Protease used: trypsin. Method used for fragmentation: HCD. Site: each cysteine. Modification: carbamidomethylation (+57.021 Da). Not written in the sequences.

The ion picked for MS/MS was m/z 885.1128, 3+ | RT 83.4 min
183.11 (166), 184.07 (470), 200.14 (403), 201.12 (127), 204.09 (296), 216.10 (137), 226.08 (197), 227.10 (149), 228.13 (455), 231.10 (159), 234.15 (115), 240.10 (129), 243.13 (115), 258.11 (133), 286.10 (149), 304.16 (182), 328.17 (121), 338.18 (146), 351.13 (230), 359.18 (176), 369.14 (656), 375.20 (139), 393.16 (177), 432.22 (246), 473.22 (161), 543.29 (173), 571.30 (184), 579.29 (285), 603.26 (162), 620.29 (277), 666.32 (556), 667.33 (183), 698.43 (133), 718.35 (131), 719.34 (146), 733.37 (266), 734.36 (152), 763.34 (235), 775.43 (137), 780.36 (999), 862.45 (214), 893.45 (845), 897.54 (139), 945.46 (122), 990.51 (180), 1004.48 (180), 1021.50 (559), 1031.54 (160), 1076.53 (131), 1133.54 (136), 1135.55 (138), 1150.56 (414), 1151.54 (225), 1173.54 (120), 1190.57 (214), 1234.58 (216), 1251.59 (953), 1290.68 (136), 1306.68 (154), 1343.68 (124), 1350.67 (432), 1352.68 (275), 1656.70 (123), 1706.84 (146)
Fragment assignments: 780.36 -> y6 | 1251.59 -> y10 | 893.45 -> y7 | 1021.50 -> y8 | 666.32 -> y5 | 228.13 -> b2 | 1350.67 -> y11 | 1150.56 -> y9 | 200.14 -> a2 | 579.29 -> y4 | 620.29 -> b5 | 733.37 -> b6 | 432.22 -> y3 | 763.34 -> y6-NH3 | 1234.58 -> y10-NH3 | 1190.57 -> b11 | 667.33 -> y11-NH3++ | 304.16 -> y2 | 1004.48 -> y8-NH3 | 393.16 -> int MNF | 359.18 -> b3 | 183.11 -> int VT-H2O | 603.26 -> b5-NH3 | 473.22 -> b4 | 231.10 -> int TE | 375.20 -> int NFI | 1133.54 -> b10 | 258.11 -> int EQ | 1076.53 -> b9 | 240.10 -> int EQ-H2O | 201.12 -> int VT | 945.46 -> b8-NH3 | 1173.54 -> b11-NH3
Peptide candidates:
- NLMNFITQNGGIVTEQLNSFQER, 99%
Modifications: none
Precursor error: +7.5 ppm
Explained intensity: 63%
Backbone bonds with an ion: 18 of 22
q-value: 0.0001
Measured neutral mass: 2652.317 Da
Residues whose order the peaks leave open: N1-L2, T7-N9, E22-R23